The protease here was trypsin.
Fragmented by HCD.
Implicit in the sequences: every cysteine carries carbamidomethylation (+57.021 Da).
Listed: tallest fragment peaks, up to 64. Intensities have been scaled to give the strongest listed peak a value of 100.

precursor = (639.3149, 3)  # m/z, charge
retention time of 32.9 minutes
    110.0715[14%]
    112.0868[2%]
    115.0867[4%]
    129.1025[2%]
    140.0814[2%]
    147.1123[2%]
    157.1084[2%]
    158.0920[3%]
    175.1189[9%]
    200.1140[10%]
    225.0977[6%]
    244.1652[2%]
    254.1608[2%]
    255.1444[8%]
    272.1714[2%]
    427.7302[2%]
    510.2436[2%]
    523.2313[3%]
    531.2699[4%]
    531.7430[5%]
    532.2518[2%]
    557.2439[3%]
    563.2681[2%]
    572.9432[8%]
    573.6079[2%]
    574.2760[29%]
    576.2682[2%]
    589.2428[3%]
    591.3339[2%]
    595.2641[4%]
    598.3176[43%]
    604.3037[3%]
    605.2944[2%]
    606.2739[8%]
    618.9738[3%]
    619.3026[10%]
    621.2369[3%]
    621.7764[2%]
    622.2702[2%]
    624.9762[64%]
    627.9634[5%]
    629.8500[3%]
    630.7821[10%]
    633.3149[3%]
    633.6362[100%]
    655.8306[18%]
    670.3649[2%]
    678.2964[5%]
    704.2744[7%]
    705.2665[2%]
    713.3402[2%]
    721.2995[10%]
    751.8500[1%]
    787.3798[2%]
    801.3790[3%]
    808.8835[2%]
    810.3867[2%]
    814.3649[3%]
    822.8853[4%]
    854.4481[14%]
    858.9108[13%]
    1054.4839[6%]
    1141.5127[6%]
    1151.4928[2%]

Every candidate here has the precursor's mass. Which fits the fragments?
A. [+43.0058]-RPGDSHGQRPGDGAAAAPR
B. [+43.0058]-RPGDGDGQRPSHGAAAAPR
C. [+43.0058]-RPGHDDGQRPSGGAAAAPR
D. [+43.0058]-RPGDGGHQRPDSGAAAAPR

[+43.0058]-RPGHDDGQRPSGGAAAAPR, listed as C. The b and y ion matches total 8 for A, 8 for B, 16 for C and 8 for D.

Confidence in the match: almost certain
Peaks accounted for:
- y1+, 175.1189
- y2+, 272.1714
- y8+, 670.3649
- y10+, 854.4481
- y10++, 427.7302
- y13++, 598.3176
- y14++, 655.8306
- y15++, 713.3402
- y17++, 810.3867
- y18++, 858.9108
- y18+++, 572.9432
- b1+, 200.1140
- b5+, 606.2739
- b6+, 721.2995
- b9++, 531.7430
- b15++, 751.8500
- b17++, 822.8853
- y1-H2O+, 157.1084
- y1-NH3+, 158.0920
- y2-H2O+, 254.1608
- y2-NH3+, 255.1444
- y17-H2O++, 801.3790
- b2-H2O++, 140.0814
- b5-NH3+, 589.2428
- b6-NH3+, 704.2744
- b9-NH3++, 523.2313
- b10-H2O+, 1141.5127
- b17-NH3++, 814.3649
- precursor-H2O+++, 633.3149
- precursor-NH3+++, 633.6362
- imm. H, 110.0715
- imm. R-NH3, 112.0868